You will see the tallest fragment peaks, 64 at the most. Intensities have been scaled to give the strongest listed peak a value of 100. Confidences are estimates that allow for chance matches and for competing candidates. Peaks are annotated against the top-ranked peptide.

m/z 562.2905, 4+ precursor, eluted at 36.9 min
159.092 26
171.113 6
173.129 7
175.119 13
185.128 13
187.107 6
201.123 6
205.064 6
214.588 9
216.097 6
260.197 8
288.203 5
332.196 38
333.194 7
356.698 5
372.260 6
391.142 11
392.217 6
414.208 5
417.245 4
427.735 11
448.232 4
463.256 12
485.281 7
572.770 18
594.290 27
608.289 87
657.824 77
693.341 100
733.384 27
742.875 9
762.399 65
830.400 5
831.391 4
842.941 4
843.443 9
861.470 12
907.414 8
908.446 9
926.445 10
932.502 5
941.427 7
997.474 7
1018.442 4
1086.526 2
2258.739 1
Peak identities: 260.197 is y2, 762.399 is y8, 861.470 is y9, 932.502 is y10, 414.208 is b4, 572.770 is b11^2, 608.289 is b12^2, 657.824 is b13^2, 693.341 is b14^2, 742.875 is b15^2, 830.400 is y18-NH3^2, 171.113 is internal AV, 187.107 is internal VS, 216.097 is internal TGG
Interpretation: ARADREETTGGAVAVSGSGDVLK - fairly confident
Modified residues: none | Elemental formula: C91H156N30O36 | Matched intensity: 57% | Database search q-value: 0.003 | Neutral mass: 2245.133 Da | Order not fixed by the main ion series: A1-D4, R5-G11, S16-V21, L22-K23

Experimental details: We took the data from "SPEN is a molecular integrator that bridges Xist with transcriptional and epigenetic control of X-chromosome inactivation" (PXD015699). The sample under study is from Mus musculus. Experimental condition: material: nuclear extract; extract: GFP-trap immunoprecipitate. The peptides result from digestion with trypsin. Recorded with HCD fragmentation (instrument: Q Exactive HF-X).